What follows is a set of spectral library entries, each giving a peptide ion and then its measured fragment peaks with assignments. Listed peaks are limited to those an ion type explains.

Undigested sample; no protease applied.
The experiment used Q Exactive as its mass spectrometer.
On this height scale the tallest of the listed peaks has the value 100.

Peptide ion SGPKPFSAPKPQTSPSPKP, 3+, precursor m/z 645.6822
157.097  2 [internal-SP-CO],
185.092  2 [internal-SP],
217.134  2 [internal-PF-CO],
226.119  7 [internal-PQ],
226.155  100 [y2-H2O],
242.114  3 [b3],
244.166  3 [y2],
245.129  2 [internal-PF],
283.176  5 [internal-GPK],
309.156  2 [internal-PQT-H2O],
313.187  3 [internal-SPK],
327.167  3 [internal-PQT],
332.160  3 [internal-PFS],
341.218  3 [y3],
352.198  2 [b4-H2O],
370.209  6 [b4],
403.196  3 [internal-PFSA],
410.240  4 [y4-H2O],
414.198  4 [internal-PQTS],
469.751  4 [y9^2],
525.304  3 [y5],
598.283  3 [internal-PQTSPS],
603.323  2 [b12-NH3^2],
612.335  3 [y6],
628.345  7 [internal-PKPFSA],
639.346  2 [internal-PKPQTS],
662.357  3 [b13^2],
683.353  2 [b7-H2O],
696.868  4 [b14-H2O^2],
701.362  5 [b7],
705.873  9 [b14^2],
713.384  4 [y7],
725.888  3 [y14-H2O^2],
734.894  2 [y14^2],
744.404  1 [a8],
754.392  6 [b15^2],
772.399  31 [b8],
783.421  8 [y15^2],
788.910  15 [b16-H2O^2],
797.916  22 [b16^2],
823.432  10 [y8-H2O],
841.444  3 [y8],
869.456  1 [b9],
910.488  4 [b18^2],
938.495  18 [y9],
997.547  6 [b10],
1048.580  2 [y10-H2O],
1066.588  2 [y10],
1163.649  3 [y11],
1450.765  3 [y14-H2O],
1594.829  1 [b16]
Assignment confidence: confident, 99%

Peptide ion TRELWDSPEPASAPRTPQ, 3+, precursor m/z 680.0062
141.102  19 [internal-PA-CO],
147.077  17 [y1],
159.092  10 [immonium W],
169.097  24 [internal-PA],
185.093  6 [internal-SP],
199.108  14 [internal-TP],
227.103  29 [y2-NH3],
238.118  8 [internal-PAS-H2O],
241.130  6 [b2-NH3],
244.129  10 [y2],
256.129  11 [internal-PAS],
299.669  6 [y5^2],
324.156  6 [internal-PEP],
327.167  7 [y3-H2O],
387.199  6 [b3],
444.714  6 [b7^2],
453.743  7 [y9-H2O^2],
462.749  34 [y9^2],
500.282  10 [b4],
598.331  81 [y5],
658.363  6 [a5],
669.370  24 [y6],
686.364  9 [b5],
738.394  3 [y7-H2O],
756.400  92 [y7],
801.390  60 [b6],
827.437  34 [y8],
870.410  22 [b7-H2O],
888.421  55 [b7],
906.477  7 [y9-H2O],
924.490  100 [y9],
1053.532  7 [y10],
1086.523  34 [a9],
1096.505  3 [b9-H2O],
1114.518  87 [b9]
Assignment confidence: confident, 99%

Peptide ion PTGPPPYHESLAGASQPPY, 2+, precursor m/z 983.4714
182.081  1 [y1],
195.113  3 [internal-PP],
216.098  1 [internal-SQ],
279.134  45 [y2],
376.187  100 [y3],
592.290  1 [internal-PPPYH],
786.878  1 [b16-H2O^2],
847.409  5 [b8],
976.455  4 [b9],
1063.485  2 [b10],
1176.578  1 [b11],
1247.601  5 [b12],
1375.669  7 [b14],
1444.689  5 [b15-H2O],
1462.709  6 [b15],
1562.760  4 [a16],
1572.748  9 [b16-H2O],
1590.758  25 [b16]
Assignment confidence: confident, 99%

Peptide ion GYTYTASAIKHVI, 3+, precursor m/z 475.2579
193.097  100 [a2],
221.092  9 [b2],
231.171  8 [y2],
365.230  3 [internal-KHV],
368.230  19 [y3],
470.285  7 [y9^2],
496.324  11 [y4],
680.446  6 [y6],
767.476  10 [y7],
838.518  8 [y8],
939.564  11 [y9]
Assignment confidence: confident, 99%

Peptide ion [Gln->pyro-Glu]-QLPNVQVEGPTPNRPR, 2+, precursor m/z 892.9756
175.120  10 [y1],
184.109  15 [internal-PN-CO],
212.103  89 [internal-PN],
228.134  6 [internal-VQ],
272.172  37 [y2],
311.172  38 [internal-PNV],
357.178  6 [internal-QVE],
408.226  8 [a4],
428.272  6 [y3],
436.220  37 [b4],
439.231  52 [y8-NH3^2],
447.749  100 [y8^2],
507.294  31 [a5],
525.292  6 [y4-NH3],
535.289  87 [b5],
622.344  35 [y5-NH3],
625.835  9 [y11^2],
639.369  9 [y5],
663.348  22 [b6],
667.343  20 [internal-PNVQVE],
675.365  8 [y12^2],
762.415  30 [b7],
772.405  16 [y14-NH3^2],
780.916  52 [y14^2],
820.445  21 [y7-NH3],
837.464  8 [y7],
877.465  61 [y8-NH3],
883.970  22 [precursor-H2O^2],
1006.510  47 [y9-NH3],
1105.576  36 [y10-NH3],
1122.595  15 [y10],
1233.632  38 [y11-NH3],
1250.666  8 [y11],
1513.777  10 [b14]
Assignment confidence: confident, 99%

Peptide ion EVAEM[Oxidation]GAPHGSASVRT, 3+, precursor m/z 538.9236
173.092  15 [internal-AE-CO],
195.088  9 [internal-HG],
201.087  25 [internal-AE],
201.124  85 [a2],
205.064  13 [internal-M[Oxidation]G],
207.124  10 [internal-PH-CO],
211.108  7 [b2-H2O],
229.118  13 [b2],
235.119  16 [internal-PH],
276.101  8 [internal-M[Oxidation]GA],
282.145  9 [b3-H2O],
405.144  7 [internal-AEM[Oxidation]G],
407.712  37 [y8^2],
447.234  33 [y9-H2O^2],
456.239  57 [y9^2],
462.267  9 [y4],
520.269  46 [y11^2],
533.304  8 [y5],
561.787  14 [y12-CH4SO^2],
593.786  44 [y12^2],
620.338  19 [y6],
649.303  14 [y13-H2O^2],
658.307  7 [y13^2],
661.827  33 [y14-CH4SO^2],
677.358  87 [y7],
693.826  30 [y14^2],
814.419  20 [y8],
894.449  6 [y9-NH3],
911.471  100 [y9],
1039.525  17 [y11]
Assignment confidence: confident, 99%